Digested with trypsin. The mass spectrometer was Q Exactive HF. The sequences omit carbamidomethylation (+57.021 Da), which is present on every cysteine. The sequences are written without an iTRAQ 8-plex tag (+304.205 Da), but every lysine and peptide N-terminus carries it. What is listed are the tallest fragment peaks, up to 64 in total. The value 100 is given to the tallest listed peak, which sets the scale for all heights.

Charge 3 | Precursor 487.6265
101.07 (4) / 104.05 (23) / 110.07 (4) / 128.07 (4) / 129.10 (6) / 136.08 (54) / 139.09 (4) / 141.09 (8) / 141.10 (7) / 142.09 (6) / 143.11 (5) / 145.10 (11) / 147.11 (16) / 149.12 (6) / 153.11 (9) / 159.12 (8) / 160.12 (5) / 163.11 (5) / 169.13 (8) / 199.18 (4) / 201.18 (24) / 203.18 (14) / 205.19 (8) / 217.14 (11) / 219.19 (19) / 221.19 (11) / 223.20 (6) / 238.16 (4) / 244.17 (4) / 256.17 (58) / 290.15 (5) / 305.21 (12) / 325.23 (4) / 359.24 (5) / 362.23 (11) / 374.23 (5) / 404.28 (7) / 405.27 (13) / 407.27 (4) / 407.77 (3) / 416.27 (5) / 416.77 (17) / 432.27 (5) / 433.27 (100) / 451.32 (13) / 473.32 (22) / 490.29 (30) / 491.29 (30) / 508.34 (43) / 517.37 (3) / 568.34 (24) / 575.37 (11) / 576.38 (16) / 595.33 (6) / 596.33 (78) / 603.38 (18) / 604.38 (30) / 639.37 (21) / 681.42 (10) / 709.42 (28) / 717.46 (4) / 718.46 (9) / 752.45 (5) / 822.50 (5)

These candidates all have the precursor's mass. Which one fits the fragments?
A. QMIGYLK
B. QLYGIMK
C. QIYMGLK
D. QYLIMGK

D - QYLIMGK.

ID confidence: confident
Matched peaks:
  433.27 b1
  596.33 b2
  136.08 immonium Y
  508.34 y2
  709.42 b3
  568.34 a2
  104.05 immonium M
  639.37 y3
  405.27 a1
  451.32 y1
  305.21 cleaved tag
  681.42 a3
  822.50 b4
  752.45 y4
  101.07 immonium Q